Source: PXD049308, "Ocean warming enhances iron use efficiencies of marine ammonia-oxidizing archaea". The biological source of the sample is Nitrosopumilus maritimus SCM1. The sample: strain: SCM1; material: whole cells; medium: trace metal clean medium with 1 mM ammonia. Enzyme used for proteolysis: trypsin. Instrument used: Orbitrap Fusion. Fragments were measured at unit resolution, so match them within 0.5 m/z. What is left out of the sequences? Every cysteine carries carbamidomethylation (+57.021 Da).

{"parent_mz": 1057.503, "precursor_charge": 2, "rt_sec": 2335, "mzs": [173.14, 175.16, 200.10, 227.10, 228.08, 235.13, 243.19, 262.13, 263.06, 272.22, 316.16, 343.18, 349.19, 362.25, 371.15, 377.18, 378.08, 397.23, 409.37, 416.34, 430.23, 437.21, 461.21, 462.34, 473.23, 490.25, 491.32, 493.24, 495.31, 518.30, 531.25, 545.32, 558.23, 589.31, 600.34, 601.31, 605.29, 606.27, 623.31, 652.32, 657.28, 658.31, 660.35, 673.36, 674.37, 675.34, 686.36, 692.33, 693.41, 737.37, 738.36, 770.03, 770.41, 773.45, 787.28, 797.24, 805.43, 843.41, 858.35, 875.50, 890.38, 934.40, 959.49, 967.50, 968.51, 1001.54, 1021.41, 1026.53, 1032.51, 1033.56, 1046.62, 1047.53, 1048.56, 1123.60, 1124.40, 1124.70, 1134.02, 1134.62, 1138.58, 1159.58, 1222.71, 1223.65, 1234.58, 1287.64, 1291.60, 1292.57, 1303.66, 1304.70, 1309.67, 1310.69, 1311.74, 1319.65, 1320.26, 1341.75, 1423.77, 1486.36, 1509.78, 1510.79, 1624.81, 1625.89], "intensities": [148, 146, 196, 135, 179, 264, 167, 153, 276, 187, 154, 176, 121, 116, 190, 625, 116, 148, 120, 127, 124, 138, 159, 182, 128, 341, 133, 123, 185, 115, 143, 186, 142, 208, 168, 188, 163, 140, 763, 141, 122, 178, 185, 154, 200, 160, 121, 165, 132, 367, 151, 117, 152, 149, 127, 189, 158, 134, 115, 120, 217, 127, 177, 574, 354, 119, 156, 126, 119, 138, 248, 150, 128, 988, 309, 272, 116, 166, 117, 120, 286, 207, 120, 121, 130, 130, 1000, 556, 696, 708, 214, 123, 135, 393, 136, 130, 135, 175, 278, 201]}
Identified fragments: 1123.60 = y10, 623.31 = y5, 1310.69 = y12 iso1, 1309.67 = y12, 377.18 = b3, 967.50 = y8, 737.37 = y6, 968.51 = y8 iso1, 490.25 = b4, 1222.71 = y11, 1624.81 = y15, 263.06 = b2, 235.13 = a2, 1223.65 = y11 iso1, 1625.89 = y15 iso1, 674.37 = b6-H2O, 462.34 = a4, 692.33 = b6, 605.29 = b5, 805.43 = b7, 738.36 = y6 iso1, 397.23 = y3, 1509.78 = y14, 491.32 = b4 iso1, 473.23 = b4-NH3, 349.19 = a3, 875.50 = b8-NH3, 378.08 = b3 iso1
Top hit: DFNIDSISVGVTENPEYSK (very strong, 99%)
Bonds covered: 12 of 18
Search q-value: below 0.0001
Species: Nitrosopumilus maritimus
Observed mass: 2112.991 Da
Order not fixed by the main ion series: D1-F2, G10-V11, T12-E13, P15-E16, Y17-K19